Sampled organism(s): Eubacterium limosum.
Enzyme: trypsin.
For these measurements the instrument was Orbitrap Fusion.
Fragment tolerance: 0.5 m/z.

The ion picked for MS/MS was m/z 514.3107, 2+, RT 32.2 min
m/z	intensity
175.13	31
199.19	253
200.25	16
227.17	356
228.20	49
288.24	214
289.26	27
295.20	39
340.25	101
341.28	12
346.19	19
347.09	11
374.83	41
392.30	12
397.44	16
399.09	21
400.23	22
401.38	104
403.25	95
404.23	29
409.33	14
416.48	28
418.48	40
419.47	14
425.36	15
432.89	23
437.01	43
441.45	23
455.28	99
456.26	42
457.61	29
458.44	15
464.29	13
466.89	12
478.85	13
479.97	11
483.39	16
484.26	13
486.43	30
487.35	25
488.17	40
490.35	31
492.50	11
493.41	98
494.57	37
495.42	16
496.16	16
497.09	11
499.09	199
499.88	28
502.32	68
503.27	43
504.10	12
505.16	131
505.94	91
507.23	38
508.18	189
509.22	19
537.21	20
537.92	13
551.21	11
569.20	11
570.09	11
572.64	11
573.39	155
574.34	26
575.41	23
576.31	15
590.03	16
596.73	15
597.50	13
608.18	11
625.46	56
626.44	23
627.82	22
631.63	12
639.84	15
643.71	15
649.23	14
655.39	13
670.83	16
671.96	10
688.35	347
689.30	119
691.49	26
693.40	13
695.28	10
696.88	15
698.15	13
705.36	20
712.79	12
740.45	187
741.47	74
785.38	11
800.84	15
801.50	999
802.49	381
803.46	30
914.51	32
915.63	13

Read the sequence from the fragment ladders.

The precursor, m/z 514.3107 with charge state 2+, has neutral mass 1026.607 Da.

y ions: C-terminus first, starting mass water plus a proton (19.018):
y1 175.13: +156.11 = R
y2 288.24: +113.11 = L/I
y3 403.25: +115.01 = D
y5 573.39: +170.14 = a gap consistent with A + V, or G + L/I
y6 688.35: +114.96 = D
y7 801.50: +113.15 = L/I
y8 914.51: +113.01 = L/I
The last y ion falls 113.10 short of MH+, which corresponds to L/I

The b-ion series, read from the N-terminus, with a start of 1.007 (one proton):
b2 227.17: +226.16 = a gap consistent with E + P, or L/I + L/I
b3 340.25: +113.08 = L/I
b4 455.28: +115.03 = D
b6 625.46: +170.18 = a gap consistent with A + V, or G + L/I
b7 740.45: +114.99 = D
The gap from the last b ion to the whole peptide (MH+, less water) is 269.15, which corresponds to a gap consistent with L/I + R

What the steps support is LLLD{170.18}DLR; they leave the rest open. I and L are not distinguished.

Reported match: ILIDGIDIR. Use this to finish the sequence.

GI weighs 170.106, for the gap of 170.18.
The whole peptide comes to 1026.607 Da, against 1026.607 measured.

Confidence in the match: almost certain
Fragment assignments:
175.13: y1
199.19: a2
227.17: b2
288.24: y2
340.25: b3
401.38: y7²⁺
403.25: y3
404.23: y3 13C
455.28: b4
505.16: parent-H2O²⁺
573.39: y5
574.34: y5 13C
625.46: b6
626.44: b6 13C
688.35: y6
689.30: y6 13C
740.45: b7
741.47: b7 13C
801.50: y7
802.49: y7 13C
914.51: y8
915.63: y8 13C